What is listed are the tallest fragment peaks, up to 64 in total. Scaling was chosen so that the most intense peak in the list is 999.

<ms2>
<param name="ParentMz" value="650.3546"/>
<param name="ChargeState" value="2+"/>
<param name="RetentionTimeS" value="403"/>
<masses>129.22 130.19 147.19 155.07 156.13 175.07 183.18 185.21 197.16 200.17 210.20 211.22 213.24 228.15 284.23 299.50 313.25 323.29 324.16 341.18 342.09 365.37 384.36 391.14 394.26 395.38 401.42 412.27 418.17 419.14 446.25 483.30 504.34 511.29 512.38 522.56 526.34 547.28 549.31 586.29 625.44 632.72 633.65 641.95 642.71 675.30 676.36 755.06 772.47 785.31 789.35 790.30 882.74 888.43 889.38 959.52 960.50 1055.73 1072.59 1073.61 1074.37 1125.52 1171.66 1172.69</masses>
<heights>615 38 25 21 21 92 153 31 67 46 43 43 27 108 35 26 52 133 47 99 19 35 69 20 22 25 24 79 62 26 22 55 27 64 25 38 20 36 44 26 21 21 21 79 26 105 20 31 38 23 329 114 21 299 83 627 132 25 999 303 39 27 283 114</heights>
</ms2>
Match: KVLAVNQENER
Probability correct: 99%
Modified residues: none
Elemental formula: C54H94N18O19
Mass error: +0.3 ppm
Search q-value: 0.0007
Source protein: Alpha-actinin-2 (ACTN2, P35609)
Residues: 271-281
Protein's organism: Homo sapiens
Fragment annotation: 175.07 is y1, 418.17 is y3, 547.28 is y4, 675.30 is y5, 789.35 is y6, 888.43 is y7, 959.52 is y8, 1072.59 is y9, 1171.66 is y10, 586.29 is y10++, 228.15 is b2, 341.18 is b3, 412.27 is b4, 511.29 is b5, 625.44 is b6, 1125.52 is b10, 210.20 is b2-H2O, 211.22 is b2-NH3, 323.29 is b3-H2O, 394.26 is b4-H2O, 200.17 is a2, 313.25 is a3, 384.36 is a4, 512.38 is b5 isotope, 676.36 is y5 isotope, 790.30 is y6 isotope, 889.38 is y7 isotope, 960.50 is y8 isotope, 1073.61 is y9 isotope, 1172.69 is y10 isotope

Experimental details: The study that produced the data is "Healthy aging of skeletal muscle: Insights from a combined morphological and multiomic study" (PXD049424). The sample under study is from Homo sapiens. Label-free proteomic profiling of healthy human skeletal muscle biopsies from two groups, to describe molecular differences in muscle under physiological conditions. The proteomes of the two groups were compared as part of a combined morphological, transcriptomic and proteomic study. Peptides were produced with trypsin as the protease. MS2 spectra: HCD, acquired on Orbitrap Fusion Lumos. The fragment scans are low resolution (about ±0.5 m/z).